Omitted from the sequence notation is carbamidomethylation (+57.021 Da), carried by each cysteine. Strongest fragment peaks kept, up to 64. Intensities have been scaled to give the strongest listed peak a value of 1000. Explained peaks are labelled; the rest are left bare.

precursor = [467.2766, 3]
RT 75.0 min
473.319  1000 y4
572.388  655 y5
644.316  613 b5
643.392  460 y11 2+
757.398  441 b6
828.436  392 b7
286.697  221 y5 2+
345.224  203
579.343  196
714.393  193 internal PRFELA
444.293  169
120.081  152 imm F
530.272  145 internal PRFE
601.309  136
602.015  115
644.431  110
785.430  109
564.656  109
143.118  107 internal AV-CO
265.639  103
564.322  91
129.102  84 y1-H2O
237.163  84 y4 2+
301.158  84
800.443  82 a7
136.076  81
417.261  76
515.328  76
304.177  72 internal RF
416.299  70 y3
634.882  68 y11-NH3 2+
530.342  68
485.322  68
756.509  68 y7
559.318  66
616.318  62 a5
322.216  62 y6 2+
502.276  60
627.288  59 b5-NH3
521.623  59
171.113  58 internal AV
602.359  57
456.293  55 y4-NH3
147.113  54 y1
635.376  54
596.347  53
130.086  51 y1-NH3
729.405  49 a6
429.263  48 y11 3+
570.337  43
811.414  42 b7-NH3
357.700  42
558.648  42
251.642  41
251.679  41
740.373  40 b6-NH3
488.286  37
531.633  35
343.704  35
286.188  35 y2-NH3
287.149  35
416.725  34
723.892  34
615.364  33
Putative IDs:
1. [+43.0058]-APRFELAVGLRK | 85%
Mods: carbamylation on the N-terminus
Chemical formula: C63H106N20O16
Calculated mass: 1398.8096 Da
Backbone bonds with an ion: 7 of 11
From protein: Large ribosomal subunit protein eL36 (LOC113493830, A0A7E5VHH9)
Location: 2-13
Neutral mass: 1398.808 Da

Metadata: The origin of the sample is Trichoplusia ni. Sample conditions: strain: High Five cells; material: purified recombinant human UBR4/KCMF1/CALM1 complex with copurified insect proteins; extract: HisTrap affinity and size-exclusion purification. The proteins had been digested by trypsin. The spectra come from Orbitrap Exploris 480, and fragmentation was by HCD.